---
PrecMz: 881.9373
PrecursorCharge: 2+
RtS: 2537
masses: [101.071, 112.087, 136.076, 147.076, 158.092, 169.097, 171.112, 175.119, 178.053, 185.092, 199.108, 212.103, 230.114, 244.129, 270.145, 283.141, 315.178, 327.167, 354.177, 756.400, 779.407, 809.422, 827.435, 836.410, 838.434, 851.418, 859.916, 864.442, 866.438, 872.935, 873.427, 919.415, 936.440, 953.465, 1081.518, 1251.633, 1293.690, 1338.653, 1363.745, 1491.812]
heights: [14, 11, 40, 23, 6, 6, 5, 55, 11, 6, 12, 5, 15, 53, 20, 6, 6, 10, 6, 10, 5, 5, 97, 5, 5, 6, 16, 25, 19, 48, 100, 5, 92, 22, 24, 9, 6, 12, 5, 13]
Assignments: no assignments
Matches: no peptide assigned

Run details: Sample origin: Mus musculus. Sample details: strain: C57BL/6J; material: hippocampus; time: 7 days after status epilepticus induction. The sample was digested using trypsin. The instrument in this experiment was Q Exactive.